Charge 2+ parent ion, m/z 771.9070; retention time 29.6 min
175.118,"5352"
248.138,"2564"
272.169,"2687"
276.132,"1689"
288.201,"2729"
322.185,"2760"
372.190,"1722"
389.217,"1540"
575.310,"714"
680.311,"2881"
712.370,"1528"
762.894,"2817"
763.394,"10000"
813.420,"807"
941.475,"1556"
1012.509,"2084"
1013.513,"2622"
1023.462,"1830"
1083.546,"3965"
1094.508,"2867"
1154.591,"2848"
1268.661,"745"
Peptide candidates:
#1 QFLAAAQTHGTEIR: very high, 99%
Chemical formula: C67H107N21O21
Mass error: +2.9 ppm
Matched intensity: 76%
Cleavages seen: 10 of 13
Observed mass: 1541.799 Da
Interpreted peaks:
- y1, 175.118
- y2, 288.201
- y5, 575.310
- y6, 712.370
- y7, 813.420
- y8, 941.475
- y9, 1012.509
- y10, 1083.546
- y11, 1154.591
- b2, 276.132
- b3, 389.217
- b3-NH3, 372.190
- a2, 248.138
- precursor-H2O²⁺, 762.894
- precursor-NH3²⁺, 763.394
- y9 iso1, 1013.513

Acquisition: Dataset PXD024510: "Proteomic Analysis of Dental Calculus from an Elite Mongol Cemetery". Dental calculus demineralised and proteins extracted by SP3 modified for calculus, trypsin digestion; nanoLC on C18 HSS T3 column, Q Exactive or Q Exactive HF, data-dependent top-12 HCD. The sample: organism: Homo sapiens; material: dental calculus (archaeological); extract: SP3 protein extraction, trypsin digest. Proteins were cut into peptides with trypsin.